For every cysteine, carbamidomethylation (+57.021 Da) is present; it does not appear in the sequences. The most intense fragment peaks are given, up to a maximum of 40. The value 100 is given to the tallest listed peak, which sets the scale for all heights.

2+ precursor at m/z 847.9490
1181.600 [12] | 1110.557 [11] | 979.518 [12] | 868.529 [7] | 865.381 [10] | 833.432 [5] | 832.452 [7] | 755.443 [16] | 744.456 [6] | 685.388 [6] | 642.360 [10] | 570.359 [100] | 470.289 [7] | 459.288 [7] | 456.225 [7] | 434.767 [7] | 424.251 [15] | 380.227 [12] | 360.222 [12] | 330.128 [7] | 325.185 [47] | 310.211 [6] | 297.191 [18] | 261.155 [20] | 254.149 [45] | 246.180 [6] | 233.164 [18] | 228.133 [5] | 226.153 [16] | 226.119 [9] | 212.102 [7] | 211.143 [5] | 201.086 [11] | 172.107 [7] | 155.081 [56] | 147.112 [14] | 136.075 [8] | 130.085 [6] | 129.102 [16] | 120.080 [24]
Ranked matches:
- LFPGVAMFFDPGGLVK, confident
Molecular formula: C83H123N17O19S
Theoretical neutral mass: 1693.8902 Da
Precursor mass error: -4.0 ppm
Intensity explained: 61%
Cleavages seen: 9 of 15
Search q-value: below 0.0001
Source protein: Acriflavin resistance protein acrB (acrB, A0A0K2G7X4)
Location: 658-673
Organism: Nitrospira moscoviensis
Neutral mass: 1693.883 Da
Identified fragments: 120.08 = Imm-F | 129.10 = y1-18 | 130.09 = y1-17 | 147.11 = y1 | 212.10 = internal PGG | 228.13 = internal GVA | 233.16 = a2 | 246.18 = y2 | 254.15 = internal PGV | 261.16 = b2 | 325.19 = internal PGVA | 424.25 = internal PGGLV | 456.23 = internal PGVAM | 570.36 = y6 | 685.39 = y7 | 832.45 = y8 | 979.52 = y9 | 1110.56 = y10 | 1181.60 = y11
Probably co-isolated: M[+15.9949]GKPLVIIAEEVEGEALATLVVNK/3 at m/z 847.14, with 360.22 = y3 | 459.29 = y4 | 642.36 = b6 | 744.46 = y7 | 755.44 = b7 | 868.53 = b8

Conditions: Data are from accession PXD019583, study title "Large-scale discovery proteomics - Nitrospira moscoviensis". The sample analysed here came from Nitrospira moscoviensis. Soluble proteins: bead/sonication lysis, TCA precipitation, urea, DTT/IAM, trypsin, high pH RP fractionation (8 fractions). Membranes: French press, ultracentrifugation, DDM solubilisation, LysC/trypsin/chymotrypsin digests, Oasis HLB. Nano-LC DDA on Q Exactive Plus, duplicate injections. Sample conditions: run type: fraction series; strain: M-1; genome: NZ_CP011801.1; material: cells; medium: NOB mineral salts medium with nitrite; setting: membrane bioreactor, steady state; extract: soluble protein fraction, high pH reversed-phase fractionated; fraction: high pH fraction 8. The proteins underwent trypsin digestion.